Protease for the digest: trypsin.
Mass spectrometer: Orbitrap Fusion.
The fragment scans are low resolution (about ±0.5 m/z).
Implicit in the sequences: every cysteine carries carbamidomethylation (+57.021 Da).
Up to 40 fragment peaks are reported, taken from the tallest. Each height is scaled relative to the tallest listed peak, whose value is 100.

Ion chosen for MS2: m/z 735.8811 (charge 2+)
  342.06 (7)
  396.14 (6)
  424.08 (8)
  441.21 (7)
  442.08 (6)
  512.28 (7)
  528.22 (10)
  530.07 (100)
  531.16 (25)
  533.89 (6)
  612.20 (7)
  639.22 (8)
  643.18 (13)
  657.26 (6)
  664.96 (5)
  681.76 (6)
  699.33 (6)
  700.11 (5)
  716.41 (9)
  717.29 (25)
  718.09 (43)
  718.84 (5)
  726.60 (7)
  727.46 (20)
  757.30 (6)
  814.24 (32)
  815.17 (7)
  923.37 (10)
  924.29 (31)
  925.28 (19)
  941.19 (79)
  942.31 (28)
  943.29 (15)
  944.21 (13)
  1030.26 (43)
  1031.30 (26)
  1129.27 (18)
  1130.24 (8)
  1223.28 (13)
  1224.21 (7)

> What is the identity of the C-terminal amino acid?
Lysine [K].

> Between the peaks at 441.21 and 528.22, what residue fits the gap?
Delta = 87.01; match: serine (S) (residue mass 87.03).

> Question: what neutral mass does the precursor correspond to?
Applying (m/z − 1.00728) × 2 yields 1469.748 Da.

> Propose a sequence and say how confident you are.
1) GGQVVSEGNLPGQTK, 0.99

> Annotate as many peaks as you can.
b4 = 342.06, b5-NH3 = 424.08, b5 = 441.21, y5-H2O = 512.28, b6 = 528.22, y5 = 530.07, y5+i = 531.16, b7-H2O = 639.22, y6 = 643.18, b7 = 657.26, p-H2O²⁺ = 726.60, y7 = 757.30, y8 = 814.24, y8+i = 815.17, b10-H2O = 923.37, b10-NH3 = 924.29, b10-NH3+i = 925.28, b10 = 941.19, b10+i = 942.31, y10 = 1030.26, y10+i = 1031.30, y11 = 1129.27, y11+i = 1130.24, b13 = 1223.28, b13+i = 1224.21

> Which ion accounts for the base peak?
The ion y5 accounts for m/z 530.07: the last 5 residues (PGQTK), charge 1+.

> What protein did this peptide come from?
lactoylglutathione lyase (KP509_31G063600, A0A8T2QYQ6), residues 113 to 127.

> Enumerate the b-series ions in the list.
b4, b5, b6, b7, b10 and b13.